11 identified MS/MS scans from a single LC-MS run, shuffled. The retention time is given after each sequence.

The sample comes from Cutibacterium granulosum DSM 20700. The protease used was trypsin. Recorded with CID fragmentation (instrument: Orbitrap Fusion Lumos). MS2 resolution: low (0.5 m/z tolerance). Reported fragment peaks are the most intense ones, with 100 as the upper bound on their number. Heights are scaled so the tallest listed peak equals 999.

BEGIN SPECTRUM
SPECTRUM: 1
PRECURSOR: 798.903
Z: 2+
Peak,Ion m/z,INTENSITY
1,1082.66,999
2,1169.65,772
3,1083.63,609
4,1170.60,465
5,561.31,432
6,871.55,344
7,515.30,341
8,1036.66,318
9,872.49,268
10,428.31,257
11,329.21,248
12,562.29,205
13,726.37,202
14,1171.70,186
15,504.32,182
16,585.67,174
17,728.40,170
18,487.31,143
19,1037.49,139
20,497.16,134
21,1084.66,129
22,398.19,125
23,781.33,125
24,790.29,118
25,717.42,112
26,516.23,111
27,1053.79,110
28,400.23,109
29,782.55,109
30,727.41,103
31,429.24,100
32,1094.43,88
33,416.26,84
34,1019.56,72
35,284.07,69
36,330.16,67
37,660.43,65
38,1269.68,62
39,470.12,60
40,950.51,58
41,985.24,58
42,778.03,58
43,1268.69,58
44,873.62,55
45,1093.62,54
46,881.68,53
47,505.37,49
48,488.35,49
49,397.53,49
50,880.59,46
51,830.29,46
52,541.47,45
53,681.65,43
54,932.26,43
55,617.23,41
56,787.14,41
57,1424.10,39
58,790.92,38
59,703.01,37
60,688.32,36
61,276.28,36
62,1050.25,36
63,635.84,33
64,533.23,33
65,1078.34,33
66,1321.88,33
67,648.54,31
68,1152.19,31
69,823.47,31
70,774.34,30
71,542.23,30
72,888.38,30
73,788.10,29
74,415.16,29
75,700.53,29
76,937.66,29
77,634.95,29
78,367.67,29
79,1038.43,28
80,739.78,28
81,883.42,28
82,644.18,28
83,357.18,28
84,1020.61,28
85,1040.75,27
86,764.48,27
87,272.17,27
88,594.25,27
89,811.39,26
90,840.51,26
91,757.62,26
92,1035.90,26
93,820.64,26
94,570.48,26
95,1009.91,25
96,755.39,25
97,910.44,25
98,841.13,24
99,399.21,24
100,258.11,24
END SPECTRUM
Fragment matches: 276.28 (y2) | 329.21 (b3) | 400.23 (a4) | 428.31 (b4) | 429.24 (b4+i) | 487.31 (a5 or y4-NH3) | 497.16 (b5-H2O) | 504.32 (y4) | 505.37 (y4+i) | 515.30 (b5) | 516.23 (b5+i) | 561.31 (y5) | 562.29 (y5+i) | 585.67 (y12^2) | 660.43 (y6) | 717.42 (y7) | 726.37 (b7) | 727.41 (b7+i) | 790.29 (parent-H2O^2) | 823.47 (b8) | 871.55 (y9) | 880.59 (b9) | 937.66 (b10) | 1019.56 (b11-NH3) | 1020.61 (b11-NH3+i) | 1036.66 (b11) | 1037.49 (b11+i) | 1082.66 (y11) | 1083.63 (y11+i) | 1093.62 (b12) | 1169.65 (y12) | 1170.60 (y12+i) | 1268.69 (y13)
First choice: AAWVSPNPGGVGPMTR
Assignment confidence: high, 99%
Recorded at 46.1 min

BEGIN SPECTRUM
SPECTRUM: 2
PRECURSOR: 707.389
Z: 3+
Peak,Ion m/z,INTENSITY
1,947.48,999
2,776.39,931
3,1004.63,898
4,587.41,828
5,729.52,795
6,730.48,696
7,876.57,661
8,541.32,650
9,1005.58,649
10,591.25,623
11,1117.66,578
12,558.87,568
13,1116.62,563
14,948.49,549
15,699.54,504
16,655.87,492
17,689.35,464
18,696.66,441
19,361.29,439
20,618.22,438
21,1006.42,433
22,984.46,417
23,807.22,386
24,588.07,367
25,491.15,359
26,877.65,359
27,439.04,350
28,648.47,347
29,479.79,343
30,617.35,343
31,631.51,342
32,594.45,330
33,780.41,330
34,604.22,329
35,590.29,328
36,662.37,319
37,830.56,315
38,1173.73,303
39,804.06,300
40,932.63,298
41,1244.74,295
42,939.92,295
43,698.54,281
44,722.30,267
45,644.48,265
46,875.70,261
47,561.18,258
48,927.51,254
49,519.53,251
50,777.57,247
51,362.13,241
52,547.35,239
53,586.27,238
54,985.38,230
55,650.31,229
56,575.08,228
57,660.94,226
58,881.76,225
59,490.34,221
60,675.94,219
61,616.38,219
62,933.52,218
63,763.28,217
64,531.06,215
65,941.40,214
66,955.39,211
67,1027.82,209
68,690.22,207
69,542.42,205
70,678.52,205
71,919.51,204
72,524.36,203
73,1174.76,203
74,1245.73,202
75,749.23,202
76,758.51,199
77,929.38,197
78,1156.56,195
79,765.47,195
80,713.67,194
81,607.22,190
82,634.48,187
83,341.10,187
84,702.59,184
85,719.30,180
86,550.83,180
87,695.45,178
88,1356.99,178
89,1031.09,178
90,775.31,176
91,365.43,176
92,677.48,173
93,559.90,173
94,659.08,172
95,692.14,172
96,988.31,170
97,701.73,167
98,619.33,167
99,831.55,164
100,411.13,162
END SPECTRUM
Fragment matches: 361.29 (y3) | 365.43 (b7^2) | 439.04 (b8^2) | 490.34 (y4) | 558.87 (y11^2) | 587.41 (y12^2) | 591.25 (y5) | 616.38 (b6) | 696.66 (y14^2) | 719.30 (y6) | 729.52 (b7) | 758.51 (y7-H2O) | 765.47 (b16^2) | 776.39 (y7) | 777.57 (y7+i) | 875.70 (y8) | 876.57 (b8) | 877.65 (b8+i) | 932.63 (y9) | 933.52 (y9+i) | 947.48 (b9) | 948.49 (b9+i) | 1004.63 (b10) | 1005.58 (b10+i) | 1116.62 (y11) | 1173.73 (y12) | 1174.76 (y12+i) | 1244.74 (y13)
First choice: RPAGSFIFAGPSGVGKTELTK
Assignment confidence: high, 99%
Recorded at 40.3 min

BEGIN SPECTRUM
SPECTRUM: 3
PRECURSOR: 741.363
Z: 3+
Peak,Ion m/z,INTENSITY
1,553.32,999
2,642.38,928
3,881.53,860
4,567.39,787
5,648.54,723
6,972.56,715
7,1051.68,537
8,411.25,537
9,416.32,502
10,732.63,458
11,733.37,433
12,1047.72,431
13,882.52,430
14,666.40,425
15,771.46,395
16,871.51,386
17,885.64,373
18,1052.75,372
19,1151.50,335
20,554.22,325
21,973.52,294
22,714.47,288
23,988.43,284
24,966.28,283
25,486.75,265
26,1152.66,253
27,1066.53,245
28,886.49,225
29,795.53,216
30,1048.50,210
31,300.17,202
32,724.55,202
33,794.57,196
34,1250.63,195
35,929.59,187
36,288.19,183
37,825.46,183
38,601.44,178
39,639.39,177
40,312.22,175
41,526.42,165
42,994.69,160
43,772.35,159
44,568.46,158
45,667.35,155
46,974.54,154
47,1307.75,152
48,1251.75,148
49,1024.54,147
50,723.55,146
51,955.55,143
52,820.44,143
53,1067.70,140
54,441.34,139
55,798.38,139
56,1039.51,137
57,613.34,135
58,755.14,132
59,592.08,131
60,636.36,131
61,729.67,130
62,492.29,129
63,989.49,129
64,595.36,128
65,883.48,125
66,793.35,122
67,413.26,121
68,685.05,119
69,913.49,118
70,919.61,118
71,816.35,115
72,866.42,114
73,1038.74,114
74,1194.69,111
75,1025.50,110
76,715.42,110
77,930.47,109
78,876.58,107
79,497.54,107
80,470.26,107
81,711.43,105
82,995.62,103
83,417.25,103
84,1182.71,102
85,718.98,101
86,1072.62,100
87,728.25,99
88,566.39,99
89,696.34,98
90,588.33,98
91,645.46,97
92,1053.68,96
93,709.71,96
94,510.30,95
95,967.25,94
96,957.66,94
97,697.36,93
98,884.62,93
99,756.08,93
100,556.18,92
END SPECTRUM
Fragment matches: 312.22 (y2) | 411.25 (y3) | 413.26 (b7^2) | 486.75 (y9^2) | 492.29 (b4) | 510.30 (y4) | 567.39 (y5) | 568.46 (y5+i) | 639.39 (b5) | 696.34 (b6) | 714.47 (y6) | 715.42 (y6+i) | 755.14 (b13^2 or y13-H2O^2) | 771.46 (y7) | 772.35 (y7+i) | 825.46 (b7) | 885.64 (y8) | 886.49 (y8+i) | 966.28 (y17^2) | 972.56 (y9) | 973.52 (y9+i) | 988.43 (b8) | 989.49 (b8+i) | 1024.54 (b18^2) | 1047.72 (y18^2) | 1151.50 (b9) | 1152.66 (b9+i) | 1250.63 (b10) | 1251.75 (b10+i)
First choice: KYAEFGEYYVSNGFGVVHR
Assignment confidence: high, 99%
Recorded at 49.5 min

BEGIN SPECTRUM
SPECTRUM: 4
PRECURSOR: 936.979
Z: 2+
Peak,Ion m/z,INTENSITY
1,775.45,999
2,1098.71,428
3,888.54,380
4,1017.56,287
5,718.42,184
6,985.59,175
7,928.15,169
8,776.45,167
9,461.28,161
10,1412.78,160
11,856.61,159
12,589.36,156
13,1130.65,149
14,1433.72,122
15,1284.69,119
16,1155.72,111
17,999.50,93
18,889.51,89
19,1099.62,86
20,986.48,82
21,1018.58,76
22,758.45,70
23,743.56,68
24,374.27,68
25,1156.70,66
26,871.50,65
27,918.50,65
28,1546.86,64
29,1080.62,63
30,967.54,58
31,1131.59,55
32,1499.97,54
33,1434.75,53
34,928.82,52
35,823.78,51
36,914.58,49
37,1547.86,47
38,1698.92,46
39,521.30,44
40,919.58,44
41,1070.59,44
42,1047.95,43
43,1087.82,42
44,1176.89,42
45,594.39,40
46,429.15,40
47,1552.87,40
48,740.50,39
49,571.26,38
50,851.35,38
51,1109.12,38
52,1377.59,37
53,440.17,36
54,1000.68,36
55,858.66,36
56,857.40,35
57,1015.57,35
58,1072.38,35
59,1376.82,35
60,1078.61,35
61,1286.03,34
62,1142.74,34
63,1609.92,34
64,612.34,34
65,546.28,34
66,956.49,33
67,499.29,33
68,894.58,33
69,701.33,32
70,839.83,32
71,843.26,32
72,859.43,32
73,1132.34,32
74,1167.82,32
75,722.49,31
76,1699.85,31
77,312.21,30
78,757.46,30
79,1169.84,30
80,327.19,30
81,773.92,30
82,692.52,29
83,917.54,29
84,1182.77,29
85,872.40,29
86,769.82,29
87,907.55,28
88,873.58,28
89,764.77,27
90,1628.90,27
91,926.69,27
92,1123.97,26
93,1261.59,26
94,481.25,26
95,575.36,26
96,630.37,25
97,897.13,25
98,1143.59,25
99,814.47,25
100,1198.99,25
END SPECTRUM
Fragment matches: 327.19 (b4) | 374.27 (y3) | 461.28 (y4) | 589.36 (y5) | 594.39 (b7-H2O) | 612.34 (b7) | 718.42 (y6) | 743.56 (b8) | 757.46 (y7-H2O) | 758.45 (y7-NH3) | 773.92 (y14^2) | 775.45 (y7) | 776.45 (y7+i) | 856.61 (b9) | 871.50 (y8-NH3) | 872.40 (y8-NH3+i) | 888.54 (y8) | 889.51 (y8+i) | 928.15 (parent-H2O^2) | 967.54 (b10-H2O) | 985.59 (b10) | 986.48 (b10+i) | 999.50 (y9-H2O) | 1000.68 (y9-H2O+i) | 1017.56 (y9) | 1018.58 (y9+i) | 1080.62 (b11-H2O) | 1098.71 (b11) | 1099.62 (b11+i) | 1130.65 (y10) | 1131.59 (y10+i) | 1155.72 (b12) | 1156.70 (b12+i) | 1261.59 (y11) | 1284.69 (b13) | 1412.78 (b14) | 1433.72 (y13) | 1434.75 (y13+i) | 1546.86 (y14) | 1547.86 (y14+i) | 1552.87 (b16-H2O) | 1628.90 (y15-NH3)
First choice: GVAVLGDMLELGEQSAQR
Assignment confidence: high, 99%
Recorded at 69.4 min

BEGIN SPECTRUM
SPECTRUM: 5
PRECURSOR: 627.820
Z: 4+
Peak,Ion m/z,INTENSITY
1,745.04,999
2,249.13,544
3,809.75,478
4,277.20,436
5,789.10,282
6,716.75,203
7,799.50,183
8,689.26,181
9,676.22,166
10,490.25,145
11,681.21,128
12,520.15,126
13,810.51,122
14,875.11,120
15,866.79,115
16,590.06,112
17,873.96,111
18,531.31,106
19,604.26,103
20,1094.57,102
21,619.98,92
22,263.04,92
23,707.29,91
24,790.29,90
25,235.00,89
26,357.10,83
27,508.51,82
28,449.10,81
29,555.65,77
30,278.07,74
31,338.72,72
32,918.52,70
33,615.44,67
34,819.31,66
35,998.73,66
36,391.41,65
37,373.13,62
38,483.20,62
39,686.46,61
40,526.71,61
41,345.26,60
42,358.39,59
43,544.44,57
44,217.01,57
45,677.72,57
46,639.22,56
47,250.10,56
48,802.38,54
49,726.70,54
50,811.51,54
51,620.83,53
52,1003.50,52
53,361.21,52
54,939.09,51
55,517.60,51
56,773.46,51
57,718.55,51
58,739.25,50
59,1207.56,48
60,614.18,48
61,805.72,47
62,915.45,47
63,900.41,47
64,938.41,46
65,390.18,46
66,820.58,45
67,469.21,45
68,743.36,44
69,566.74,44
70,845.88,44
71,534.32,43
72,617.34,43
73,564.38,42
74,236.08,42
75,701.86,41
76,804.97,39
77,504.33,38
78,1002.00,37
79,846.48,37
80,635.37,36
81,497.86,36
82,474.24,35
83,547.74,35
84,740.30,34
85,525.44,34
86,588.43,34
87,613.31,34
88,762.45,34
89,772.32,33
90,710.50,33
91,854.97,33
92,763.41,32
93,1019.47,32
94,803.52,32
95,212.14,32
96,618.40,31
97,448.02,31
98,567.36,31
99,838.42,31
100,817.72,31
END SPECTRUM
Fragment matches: 249.13 (a2) | 277.20 (b2) | 390.18 (b3) | 474.24 (y3) | 504.33 (b4) | 689.26 (y11^2) | 707.29 (y18^3) | 710.50 (y5) | 745.04 (y19^3 or y12^2) | 762.45 (b6) | 789.10 (y13^2) | 799.50 (y20^3) | 819.31 (b7) | 873.96 (y15^2) | 1019.47 (b9)
First choice: IYLNEEGISLDDLAHDVHWLR
Assignment confidence: high, 99%
Recorded at 70.2 min

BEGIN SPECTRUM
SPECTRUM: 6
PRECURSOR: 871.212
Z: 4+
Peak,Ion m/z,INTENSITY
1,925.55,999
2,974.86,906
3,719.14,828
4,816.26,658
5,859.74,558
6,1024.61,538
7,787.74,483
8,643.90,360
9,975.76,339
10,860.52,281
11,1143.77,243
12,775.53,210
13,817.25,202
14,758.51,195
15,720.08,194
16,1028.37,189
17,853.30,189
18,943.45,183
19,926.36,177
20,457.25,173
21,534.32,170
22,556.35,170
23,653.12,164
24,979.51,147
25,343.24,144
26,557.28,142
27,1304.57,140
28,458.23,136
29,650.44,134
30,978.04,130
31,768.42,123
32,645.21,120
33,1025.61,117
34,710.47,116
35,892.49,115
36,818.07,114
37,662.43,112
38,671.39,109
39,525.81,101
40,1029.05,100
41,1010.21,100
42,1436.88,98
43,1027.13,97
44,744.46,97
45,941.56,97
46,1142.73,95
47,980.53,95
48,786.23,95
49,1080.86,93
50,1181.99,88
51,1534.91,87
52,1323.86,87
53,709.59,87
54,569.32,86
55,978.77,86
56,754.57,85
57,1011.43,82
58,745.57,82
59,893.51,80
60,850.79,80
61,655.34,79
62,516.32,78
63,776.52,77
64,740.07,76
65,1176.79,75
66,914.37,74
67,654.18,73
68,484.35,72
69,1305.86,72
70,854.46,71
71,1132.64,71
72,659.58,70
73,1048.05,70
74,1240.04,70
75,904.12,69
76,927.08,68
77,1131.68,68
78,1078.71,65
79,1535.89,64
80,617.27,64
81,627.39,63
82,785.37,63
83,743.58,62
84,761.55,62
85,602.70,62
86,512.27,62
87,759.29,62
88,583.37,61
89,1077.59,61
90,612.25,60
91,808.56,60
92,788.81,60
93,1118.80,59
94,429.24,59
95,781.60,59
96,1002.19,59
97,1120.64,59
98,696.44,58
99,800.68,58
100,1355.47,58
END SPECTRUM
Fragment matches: 343.24 (y3) | 516.32 (b4-H2O) | 534.32 (b4) | 569.32 (y5) | 662.43 (b5) | 754.57 (y21^3) | 758.51 (b6-NH3) | 775.53 (b6) | 776.52 (b6+i) | 787.74 (y14^2) | 816.26 (y15^2) | 859.74 (y16^2) | 892.49 (y8-NH3) | 893.51 (y8-NH3+i) | 974.86 (y18^2) | 1080.86 (y20^2) | 1120.64 (b9) | 1181.99 (y22^2) | 1304.57 (b11-H2O) | 1436.88 (y13) | 1534.91 (b13) | 1535.89 (b13+i)
First choice: KYLEQLTEDTTLVVMSGHPLGLFPSRPEAPR
Assignment confidence: high, 98%
Recorded at 67.7 min

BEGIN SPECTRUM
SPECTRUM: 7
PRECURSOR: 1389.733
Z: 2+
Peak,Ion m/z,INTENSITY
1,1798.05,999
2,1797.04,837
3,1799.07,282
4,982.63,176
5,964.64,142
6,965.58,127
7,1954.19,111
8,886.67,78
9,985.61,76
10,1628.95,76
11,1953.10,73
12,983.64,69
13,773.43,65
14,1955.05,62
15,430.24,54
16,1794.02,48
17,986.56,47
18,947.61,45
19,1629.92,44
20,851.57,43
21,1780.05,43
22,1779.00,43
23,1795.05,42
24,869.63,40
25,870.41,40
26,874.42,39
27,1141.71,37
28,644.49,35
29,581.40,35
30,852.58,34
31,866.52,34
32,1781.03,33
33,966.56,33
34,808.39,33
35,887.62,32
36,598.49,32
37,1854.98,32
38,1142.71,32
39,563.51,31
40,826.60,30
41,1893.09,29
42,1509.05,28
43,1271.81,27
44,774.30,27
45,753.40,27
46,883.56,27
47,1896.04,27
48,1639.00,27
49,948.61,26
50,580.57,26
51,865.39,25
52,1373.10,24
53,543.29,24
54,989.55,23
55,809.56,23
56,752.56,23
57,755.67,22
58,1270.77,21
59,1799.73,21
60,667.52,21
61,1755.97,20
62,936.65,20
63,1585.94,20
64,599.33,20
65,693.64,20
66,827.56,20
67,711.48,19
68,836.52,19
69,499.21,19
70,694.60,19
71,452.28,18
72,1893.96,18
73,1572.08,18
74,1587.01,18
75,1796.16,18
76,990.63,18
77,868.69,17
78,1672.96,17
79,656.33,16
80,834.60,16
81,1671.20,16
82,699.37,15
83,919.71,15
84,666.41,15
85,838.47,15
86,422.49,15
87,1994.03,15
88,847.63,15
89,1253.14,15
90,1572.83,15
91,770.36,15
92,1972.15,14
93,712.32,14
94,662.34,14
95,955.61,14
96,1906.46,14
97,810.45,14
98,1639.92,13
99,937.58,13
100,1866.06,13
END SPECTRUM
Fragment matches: 430.24 (y4) | 543.29 (y5) | 580.57 (b6-H2O) | 581.40 (b6-NH3) | 598.49 (b6) | 644.49 (y6) | 773.43 (y7) | 774.30 (y7+i) | 826.60 (b8) | 827.56 (b8+i) | 866.52 (b9-NH3) | 869.63 (y8-NH3) | 883.56 (b9) | 886.67 (y8) | 887.62 (y8+i) | 964.64 (b10-H2O) | 982.63 (b10) | 983.64 (b10+i) | 985.61 (y9) | 986.56 (y9+i) | 1141.71 (y11) | 1142.71 (y11+i) | 1270.77 (y12) | 1628.95 (y16) | 1629.92 (y16+i) | 1779.00 (y18-H2O) | 1794.02 (b19) | 1795.05 (b19+i) | 1797.04 (y18) | 1798.05 (y18+i) | 1893.09 (b20) | 1893.96 (b20+i) | 1896.04 (y19) | 1953.10 (y20)
First choice: TLGNIVIDGVPAGGEDEGVVIETIGTPR
Assignment confidence: high, 99%
Recorded at 71.8 min

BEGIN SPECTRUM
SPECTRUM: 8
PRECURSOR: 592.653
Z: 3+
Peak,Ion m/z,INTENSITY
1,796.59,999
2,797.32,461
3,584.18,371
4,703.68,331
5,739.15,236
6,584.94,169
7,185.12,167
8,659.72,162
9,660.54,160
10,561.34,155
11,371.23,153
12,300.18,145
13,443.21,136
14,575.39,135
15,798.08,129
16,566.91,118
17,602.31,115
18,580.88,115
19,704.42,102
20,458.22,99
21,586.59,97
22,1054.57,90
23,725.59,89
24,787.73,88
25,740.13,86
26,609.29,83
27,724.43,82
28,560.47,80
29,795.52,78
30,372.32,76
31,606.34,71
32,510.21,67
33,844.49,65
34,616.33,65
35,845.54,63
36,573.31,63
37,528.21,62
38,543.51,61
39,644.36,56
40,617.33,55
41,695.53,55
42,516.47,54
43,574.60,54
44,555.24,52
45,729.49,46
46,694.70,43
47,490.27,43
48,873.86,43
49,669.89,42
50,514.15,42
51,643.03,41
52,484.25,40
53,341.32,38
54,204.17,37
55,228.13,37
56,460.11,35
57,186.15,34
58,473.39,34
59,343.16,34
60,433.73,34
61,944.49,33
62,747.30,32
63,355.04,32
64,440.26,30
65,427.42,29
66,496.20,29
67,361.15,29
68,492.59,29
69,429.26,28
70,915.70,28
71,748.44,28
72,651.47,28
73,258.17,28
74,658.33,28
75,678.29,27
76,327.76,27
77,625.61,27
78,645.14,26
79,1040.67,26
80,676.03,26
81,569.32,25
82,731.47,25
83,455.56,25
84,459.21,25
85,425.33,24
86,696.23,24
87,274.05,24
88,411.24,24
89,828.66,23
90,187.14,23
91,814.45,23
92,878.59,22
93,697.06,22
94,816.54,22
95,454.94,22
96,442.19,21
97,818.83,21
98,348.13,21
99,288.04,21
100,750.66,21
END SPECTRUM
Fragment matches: 185.12 (b2) | 300.18 (b3) | 371.23 (b4) | 458.22 (b5) | 459.21 (b5+i) | 473.39 (y4) | 555.24 (b6-H2O) | 566.91 (y11^2) | 573.31 (b6) | 602.31 (y12^2) | 644.36 (b7) | 659.72 (y13^2) | 703.68 (y14^2) | 739.15 (y15^2) | 796.59 (y16^2)
First choice: AIDASDAPAVAAHLGQLR
Assignment confidence: high, 99%
Recorded at 49.7 min

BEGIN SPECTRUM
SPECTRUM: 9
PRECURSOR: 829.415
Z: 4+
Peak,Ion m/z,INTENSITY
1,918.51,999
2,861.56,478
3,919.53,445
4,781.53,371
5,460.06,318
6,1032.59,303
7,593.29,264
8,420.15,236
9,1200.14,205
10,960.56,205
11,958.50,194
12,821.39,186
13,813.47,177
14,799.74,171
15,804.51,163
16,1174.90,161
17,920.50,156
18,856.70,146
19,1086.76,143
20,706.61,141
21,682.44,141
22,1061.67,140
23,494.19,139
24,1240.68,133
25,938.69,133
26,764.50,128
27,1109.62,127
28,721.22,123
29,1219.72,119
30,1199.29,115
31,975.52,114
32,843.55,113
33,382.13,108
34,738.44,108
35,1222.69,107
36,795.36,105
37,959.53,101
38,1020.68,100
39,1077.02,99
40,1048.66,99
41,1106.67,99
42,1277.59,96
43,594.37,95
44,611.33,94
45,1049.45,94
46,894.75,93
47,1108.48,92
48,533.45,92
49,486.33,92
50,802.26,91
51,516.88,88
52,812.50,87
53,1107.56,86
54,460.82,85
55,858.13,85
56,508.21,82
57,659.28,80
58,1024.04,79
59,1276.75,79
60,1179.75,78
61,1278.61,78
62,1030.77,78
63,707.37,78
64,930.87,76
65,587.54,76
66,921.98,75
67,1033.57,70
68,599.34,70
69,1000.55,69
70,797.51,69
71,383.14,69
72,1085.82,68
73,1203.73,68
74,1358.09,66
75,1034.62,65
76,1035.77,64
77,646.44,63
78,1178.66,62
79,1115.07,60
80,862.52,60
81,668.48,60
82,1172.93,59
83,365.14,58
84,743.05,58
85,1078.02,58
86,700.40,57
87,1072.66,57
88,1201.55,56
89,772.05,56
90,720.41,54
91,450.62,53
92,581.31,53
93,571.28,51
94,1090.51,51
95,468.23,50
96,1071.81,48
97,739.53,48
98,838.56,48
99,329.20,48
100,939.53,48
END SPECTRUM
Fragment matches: 329.20 (b3) | 365.14 (y3) | 382.13 (b4-H2O) | 460.06 (y8^2) | 494.19 (y4) | 516.88 (y9^2) | 593.29 (y5) | 594.37 (y5+i) | 659.28 (b6-NH3 or y12^2) | 764.50 (y14^2) | 821.39 (y7) | 894.75 (b16^2) | 918.51 (y8) | 919.53 (y8+i) | 938.69 (y17^2) | 958.50 (b9-NH3) | 959.53 (b9-NH3+i) | 975.52 (b9) | 1032.59 (y9) | 1033.57 (y9+i) | 1048.66 (y19^2) | 1106.67 (b10) | 1107.56 (b10+i) | 1199.29 (b22^2) | 1201.55 (b11-H2O) | 1219.72 (b11) | 1276.75 (b12)
First choice: NLTAEFADLMLGYYGKPIGDLNPDIVEM(ox)AK
Assignment confidence: high, 99%
Recorded at 77.5 min

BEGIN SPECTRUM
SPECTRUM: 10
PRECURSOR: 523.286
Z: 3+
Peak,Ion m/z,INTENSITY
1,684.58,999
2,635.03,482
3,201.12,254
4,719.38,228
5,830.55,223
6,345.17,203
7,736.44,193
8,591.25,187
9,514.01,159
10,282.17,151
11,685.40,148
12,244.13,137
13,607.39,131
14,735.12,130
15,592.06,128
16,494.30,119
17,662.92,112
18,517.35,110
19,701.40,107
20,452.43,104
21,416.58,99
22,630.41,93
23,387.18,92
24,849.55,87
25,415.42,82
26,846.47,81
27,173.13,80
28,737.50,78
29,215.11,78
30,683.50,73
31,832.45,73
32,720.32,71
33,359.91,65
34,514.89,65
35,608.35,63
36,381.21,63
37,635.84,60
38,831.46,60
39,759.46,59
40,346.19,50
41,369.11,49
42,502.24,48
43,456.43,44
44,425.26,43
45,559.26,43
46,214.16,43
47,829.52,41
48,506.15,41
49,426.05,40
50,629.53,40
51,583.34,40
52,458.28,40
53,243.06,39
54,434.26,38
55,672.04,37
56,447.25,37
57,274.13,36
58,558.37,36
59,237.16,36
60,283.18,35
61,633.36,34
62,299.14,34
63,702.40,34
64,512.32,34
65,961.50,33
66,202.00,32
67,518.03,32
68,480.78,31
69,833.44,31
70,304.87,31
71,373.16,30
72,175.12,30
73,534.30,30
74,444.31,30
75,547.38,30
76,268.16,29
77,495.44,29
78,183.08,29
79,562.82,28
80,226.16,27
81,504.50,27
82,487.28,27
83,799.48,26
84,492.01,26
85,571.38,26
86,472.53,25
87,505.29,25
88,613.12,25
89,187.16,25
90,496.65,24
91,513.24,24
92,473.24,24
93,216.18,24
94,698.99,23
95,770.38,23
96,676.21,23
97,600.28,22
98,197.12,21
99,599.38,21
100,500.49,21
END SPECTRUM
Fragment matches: 244.13 (y2 or b2) | 345.17 (a3) | 373.16 (b3) | 381.21 (y3) | 494.30 (y4) | 495.44 (y4+i) | 502.24 (b4-H2O) | 517.35 (parent-H2O^3) | 591.25 (b5) | 607.39 (y5) | 608.35 (y5+i) | 662.92 (y11^2 or b11^2) | 719.38 (b6 or y6-NH3) | 736.44 (y6) | 737.50 (y6+i) | 849.55 (y7) | 961.50 (b8)
First choice: RSEM(ox)AQLELLHPK
Assignment confidence: fairly high, 90%
Recorded at 27.3 min

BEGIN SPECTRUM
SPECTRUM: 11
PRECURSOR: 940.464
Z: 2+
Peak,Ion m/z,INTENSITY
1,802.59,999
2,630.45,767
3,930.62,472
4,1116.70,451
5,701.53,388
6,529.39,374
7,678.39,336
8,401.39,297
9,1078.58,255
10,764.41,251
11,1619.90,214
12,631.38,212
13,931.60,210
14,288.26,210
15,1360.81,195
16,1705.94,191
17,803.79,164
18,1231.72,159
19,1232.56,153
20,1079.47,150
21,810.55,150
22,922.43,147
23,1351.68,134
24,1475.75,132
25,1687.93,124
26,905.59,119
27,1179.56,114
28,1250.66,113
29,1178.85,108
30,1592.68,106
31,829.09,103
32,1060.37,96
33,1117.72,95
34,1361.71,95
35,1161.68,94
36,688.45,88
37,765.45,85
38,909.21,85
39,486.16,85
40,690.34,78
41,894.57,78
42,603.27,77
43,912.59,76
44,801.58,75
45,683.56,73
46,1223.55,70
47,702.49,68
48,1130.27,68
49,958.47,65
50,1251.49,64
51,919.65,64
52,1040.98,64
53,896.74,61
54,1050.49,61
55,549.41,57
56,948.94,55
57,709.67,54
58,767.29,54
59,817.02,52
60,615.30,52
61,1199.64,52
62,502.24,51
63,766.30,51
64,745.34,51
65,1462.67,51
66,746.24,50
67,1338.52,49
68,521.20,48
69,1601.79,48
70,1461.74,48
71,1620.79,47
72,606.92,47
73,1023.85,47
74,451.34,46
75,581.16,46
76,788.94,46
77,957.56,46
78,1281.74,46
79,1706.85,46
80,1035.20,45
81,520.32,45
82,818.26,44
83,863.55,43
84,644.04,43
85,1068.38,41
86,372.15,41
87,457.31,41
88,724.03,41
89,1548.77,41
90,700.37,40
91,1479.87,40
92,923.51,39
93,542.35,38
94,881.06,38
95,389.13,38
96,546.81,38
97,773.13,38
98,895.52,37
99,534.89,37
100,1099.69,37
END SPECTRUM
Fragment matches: 288.26 (y2) | 401.39 (y3) | 502.24 (b5-H2O) | 520.32 (b5) | 529.39 (y4) | 630.45 (y5) | 683.56 (y6-H2O) | 701.53 (y6) | 702.49 (y6+i) | 764.41 (b7) | 765.45 (b7+i) | 802.59 (y7) | 803.79 (y7+i) | 810.55 (y14^2) | 912.59 (y8-H2O) | 930.62 (y8) | 1078.58 (b9) | 1079.47 (b9+i) | 1099.69 (y9-NH3) | 1116.70 (y9) | 1117.72 (y9+i) | 1161.68 (b10-H2O) | 1179.56 (b10) | 1231.72 (y10) | 1232.56 (y10+i) | 1250.66 (b11) | 1251.49 (b11+i) | 1351.68 (b12) | 1360.81 (y11) | 1361.71 (y11+i) | 1461.74 (b13-H2O) | 1462.67 (b13-NH3) | 1475.75 (y12) | 1479.87 (b13) | 1592.68 (b14) | 1601.79 (y14-H2O) | 1619.90 (y14) | 1620.79 (y14+i) | 1687.93 (b15-H2O) | 1705.94 (b15) | 1706.85 (b15+i)
First choice: FIGSDEDWQTATQILR
Assignment confidence: high, 99%
Recorded at 66.9 min